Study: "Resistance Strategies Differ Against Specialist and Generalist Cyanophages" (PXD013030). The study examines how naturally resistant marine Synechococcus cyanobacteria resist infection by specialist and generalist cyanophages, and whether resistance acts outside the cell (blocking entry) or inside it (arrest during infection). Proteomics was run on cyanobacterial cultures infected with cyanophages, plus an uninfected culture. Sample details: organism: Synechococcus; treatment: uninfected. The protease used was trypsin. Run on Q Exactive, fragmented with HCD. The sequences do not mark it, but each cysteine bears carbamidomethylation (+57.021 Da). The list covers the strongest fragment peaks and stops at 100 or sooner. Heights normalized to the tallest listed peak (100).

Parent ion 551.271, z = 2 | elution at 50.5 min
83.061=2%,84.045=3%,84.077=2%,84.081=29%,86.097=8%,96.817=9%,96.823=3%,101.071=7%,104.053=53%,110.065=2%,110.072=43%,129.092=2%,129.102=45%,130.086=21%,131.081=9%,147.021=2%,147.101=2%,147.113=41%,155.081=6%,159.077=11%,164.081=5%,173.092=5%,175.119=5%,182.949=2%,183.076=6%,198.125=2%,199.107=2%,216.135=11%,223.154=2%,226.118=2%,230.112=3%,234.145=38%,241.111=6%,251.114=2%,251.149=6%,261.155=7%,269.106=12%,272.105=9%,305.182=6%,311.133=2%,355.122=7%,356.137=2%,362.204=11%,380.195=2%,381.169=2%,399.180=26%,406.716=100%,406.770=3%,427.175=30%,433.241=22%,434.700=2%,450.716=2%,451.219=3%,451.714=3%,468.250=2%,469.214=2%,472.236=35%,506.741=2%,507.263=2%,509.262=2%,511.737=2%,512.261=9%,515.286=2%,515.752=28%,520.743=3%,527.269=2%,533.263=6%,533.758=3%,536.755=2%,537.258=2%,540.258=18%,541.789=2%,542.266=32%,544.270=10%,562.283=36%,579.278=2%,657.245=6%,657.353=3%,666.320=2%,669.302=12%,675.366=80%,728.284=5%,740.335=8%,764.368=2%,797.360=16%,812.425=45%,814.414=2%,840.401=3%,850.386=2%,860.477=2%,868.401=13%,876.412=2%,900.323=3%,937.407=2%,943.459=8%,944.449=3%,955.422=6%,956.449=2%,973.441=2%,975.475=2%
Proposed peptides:
1. ASMHLEAGASK (firm, 99%)
Modifications: none; Monoisotopic mass: 1100.5284 Da; Cleavages seen: 10 of 10; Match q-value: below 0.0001; Order not fixed by the main ion series: none
Marked peaks: y8(2+) at 406.72, y7 at 675.37, M immonium at 104.05, y1-H2O at 129.10, y8 at 812.43, H immonium at 110.07, y1 at 147.11, y2 at 234.15, y6 at 562.28, y9(2+) at 472.24, prec-H2O(2+) at 542.27, b4 at 427.18, K-NH3 immonium at 84.08, y10(2+) at 515.75, b8(2+) at 399.18, y5 at 433.24, y1-NH3 at 130.09, b5 at 540.26, b8 at 797.36, b9 at 868.40, b6 at 669.30, int. MH at 269.11, y4 at 362.20, y2-H2O at 216.14, b2 at 159.08, y6-H2O at 544.27, a5 at 512.26, a2 at 131.08, b3-H2O at 272.11, L/I immonium at 86.10, b7 at 740.34, y9 at 943.46, b10 at 955.42, int. MH-CO at 241.11, int. HL at 251.15, y3 at 305.18, E-H2O immonium at 84.05, a9 at 840.40, y7-H2O at 657.35, b9-H2O at 850.39, b9(2+) at 434.70, int. SMH at 356.14, b10-H2O(2+) at 469.21, int. HLE at 380.20, int. HL-CO at 223.15